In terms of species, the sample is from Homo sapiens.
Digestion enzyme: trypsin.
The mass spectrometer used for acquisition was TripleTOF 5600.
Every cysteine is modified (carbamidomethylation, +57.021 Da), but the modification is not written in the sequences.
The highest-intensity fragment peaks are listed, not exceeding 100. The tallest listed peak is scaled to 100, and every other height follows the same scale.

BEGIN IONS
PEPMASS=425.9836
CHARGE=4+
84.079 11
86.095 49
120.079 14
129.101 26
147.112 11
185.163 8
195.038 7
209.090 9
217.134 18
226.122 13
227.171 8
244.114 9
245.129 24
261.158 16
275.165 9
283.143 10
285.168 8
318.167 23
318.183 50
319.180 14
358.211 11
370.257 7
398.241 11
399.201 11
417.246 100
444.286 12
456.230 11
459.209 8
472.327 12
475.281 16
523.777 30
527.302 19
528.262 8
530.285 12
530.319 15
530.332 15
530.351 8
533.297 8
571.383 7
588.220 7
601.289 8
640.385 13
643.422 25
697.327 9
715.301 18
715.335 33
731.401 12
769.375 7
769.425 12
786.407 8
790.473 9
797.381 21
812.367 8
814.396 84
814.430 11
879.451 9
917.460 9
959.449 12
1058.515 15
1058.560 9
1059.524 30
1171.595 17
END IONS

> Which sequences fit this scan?
* VKEDENVPFLLVGNK: 99%

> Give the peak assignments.
147.112: y1
261.158: y2
318.183: y3
417.246: y4
530.332: y5
643.422: y6
790.473: y7
601.289: b5
715.335: b6
814.396: b7
456.230: b8^2
1058.515: b9
1171.595: b10
697.327: b6-H2O
797.381: b7-NH3
786.407: a7
217.134: internal PF-CO
245.129: internal PF
358.211: internal PFL
86.095: imm. L/I
120.079: imm. F

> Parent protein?
Ras-related protein Ral-A (RALA, P11233), residues 114 to 128.

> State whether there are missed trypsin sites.
Number missed: 1, directly after K2.

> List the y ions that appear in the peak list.
y1, y2, y3, y4, y5, y6 and y7.

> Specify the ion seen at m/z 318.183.
m/z: 318.183 | Ion: y3 | Description: the last 3 residues (GNK), charge 1+